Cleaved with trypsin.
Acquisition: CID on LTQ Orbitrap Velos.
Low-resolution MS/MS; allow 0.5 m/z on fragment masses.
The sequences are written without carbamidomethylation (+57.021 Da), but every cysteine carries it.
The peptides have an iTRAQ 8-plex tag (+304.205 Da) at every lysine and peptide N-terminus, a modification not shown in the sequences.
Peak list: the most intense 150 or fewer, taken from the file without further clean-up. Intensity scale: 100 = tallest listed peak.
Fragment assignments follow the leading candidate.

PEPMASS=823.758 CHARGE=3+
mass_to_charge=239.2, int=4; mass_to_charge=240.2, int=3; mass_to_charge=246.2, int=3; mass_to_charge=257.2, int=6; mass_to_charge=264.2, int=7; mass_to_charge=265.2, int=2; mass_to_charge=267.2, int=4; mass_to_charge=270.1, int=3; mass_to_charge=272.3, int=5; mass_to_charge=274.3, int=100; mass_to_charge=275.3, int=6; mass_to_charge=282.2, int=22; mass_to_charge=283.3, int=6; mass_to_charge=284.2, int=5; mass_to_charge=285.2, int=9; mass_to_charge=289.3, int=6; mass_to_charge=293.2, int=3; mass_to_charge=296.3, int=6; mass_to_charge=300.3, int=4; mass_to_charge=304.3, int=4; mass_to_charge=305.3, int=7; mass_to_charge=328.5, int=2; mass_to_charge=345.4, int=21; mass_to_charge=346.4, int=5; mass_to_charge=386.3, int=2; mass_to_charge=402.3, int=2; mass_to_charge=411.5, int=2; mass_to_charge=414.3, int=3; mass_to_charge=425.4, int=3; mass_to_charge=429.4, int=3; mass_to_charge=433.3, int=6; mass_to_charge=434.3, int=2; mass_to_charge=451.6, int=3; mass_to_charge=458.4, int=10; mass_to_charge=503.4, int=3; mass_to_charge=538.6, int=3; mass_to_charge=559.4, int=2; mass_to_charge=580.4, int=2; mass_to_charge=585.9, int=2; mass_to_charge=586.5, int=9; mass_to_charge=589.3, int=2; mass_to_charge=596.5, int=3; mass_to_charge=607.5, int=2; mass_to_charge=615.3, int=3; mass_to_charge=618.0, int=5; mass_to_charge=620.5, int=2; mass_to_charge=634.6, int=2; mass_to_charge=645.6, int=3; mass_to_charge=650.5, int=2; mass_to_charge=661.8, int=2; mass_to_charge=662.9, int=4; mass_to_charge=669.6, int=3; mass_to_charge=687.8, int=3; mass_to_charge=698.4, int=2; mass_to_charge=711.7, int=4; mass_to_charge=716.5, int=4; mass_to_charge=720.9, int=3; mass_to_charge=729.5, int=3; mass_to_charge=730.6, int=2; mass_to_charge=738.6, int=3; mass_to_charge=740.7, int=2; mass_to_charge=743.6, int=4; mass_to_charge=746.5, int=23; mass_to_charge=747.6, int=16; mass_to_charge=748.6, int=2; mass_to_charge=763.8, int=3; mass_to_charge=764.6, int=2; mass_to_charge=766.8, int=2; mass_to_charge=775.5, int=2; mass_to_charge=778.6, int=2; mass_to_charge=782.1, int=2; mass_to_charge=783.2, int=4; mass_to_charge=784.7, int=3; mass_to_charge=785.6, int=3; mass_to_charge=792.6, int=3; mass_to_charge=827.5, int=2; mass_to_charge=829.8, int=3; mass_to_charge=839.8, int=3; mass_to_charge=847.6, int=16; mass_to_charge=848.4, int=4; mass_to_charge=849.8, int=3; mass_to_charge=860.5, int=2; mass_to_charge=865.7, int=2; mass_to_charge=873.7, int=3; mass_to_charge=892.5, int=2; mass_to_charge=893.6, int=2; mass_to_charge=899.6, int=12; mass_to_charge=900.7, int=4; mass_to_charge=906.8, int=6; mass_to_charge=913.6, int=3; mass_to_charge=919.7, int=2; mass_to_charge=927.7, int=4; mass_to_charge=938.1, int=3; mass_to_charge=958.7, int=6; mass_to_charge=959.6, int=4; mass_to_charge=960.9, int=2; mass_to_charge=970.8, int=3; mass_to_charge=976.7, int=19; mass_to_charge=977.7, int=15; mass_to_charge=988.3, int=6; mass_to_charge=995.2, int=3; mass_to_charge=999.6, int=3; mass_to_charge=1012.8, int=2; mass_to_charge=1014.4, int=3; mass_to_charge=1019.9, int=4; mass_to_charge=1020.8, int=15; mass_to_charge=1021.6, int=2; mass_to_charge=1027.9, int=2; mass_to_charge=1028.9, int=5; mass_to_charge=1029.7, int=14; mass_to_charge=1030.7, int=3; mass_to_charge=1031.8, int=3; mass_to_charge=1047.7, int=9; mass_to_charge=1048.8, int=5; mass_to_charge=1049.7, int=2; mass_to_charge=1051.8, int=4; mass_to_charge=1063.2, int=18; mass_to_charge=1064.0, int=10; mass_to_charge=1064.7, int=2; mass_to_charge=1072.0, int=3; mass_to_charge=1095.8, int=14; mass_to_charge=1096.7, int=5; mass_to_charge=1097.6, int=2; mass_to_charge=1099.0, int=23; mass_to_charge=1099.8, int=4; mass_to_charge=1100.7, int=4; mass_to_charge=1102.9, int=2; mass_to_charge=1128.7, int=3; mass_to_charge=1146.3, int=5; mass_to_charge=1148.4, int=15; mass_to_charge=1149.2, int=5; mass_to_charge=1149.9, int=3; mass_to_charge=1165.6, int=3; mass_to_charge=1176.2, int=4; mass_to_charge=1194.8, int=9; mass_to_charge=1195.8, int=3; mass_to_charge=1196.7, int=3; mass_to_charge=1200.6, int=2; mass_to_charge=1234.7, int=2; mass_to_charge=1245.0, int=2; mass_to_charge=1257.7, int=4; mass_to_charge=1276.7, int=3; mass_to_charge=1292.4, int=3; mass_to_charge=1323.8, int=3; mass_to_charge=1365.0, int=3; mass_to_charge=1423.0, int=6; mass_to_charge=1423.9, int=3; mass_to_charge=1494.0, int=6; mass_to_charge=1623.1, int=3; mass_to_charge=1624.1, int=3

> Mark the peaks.
274.3 = y(2); 746.5 = y(6); 1099.0 = b(17) 2+; 345.4 = y(3); 976.7 = y(8); 1063.2 = b(16) 2+; 847.6 = y(7); 1148.4 = b(18) 2+; 977.7 = y(8) M+1; 1029.7 = y(9)-H2O; 1095.8 = b(7); 899.6 = b(5); 458.4 = y(4); 1047.7 = y(9); 1194.8 = b(8); 586.5 = y(5); 433.3 = b(1); 1494.0 = b(11); 1048.8 = y(9) M+1; 1096.7 = b(7) M+1; 848.4 = y(7) M+1; 900.7 = b(5) M+1; 1624.1 = b(12) M+1; 1195.8 = b(8) M+1; 1623.1 = b(12); 596.5 = b(2); 1030.7 = y(9)-H2O M+1; 1323.8 = b(9); 434.3 = b(1) M+1

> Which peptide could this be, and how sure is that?
#1 QYSTDPVVEVAETCQLAVR [near certain, 99%]

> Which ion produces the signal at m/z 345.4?
You are looking at y(3) at m/z 345.4, which corresponds to the last 3 residues (AVR), charge 1+.

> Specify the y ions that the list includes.
y2, y3, y4, y5, y6, y7, y8 and y9.

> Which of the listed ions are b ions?
b1, b2, b5, b7, b8, b9, b11, b12, b16, b17 and b18.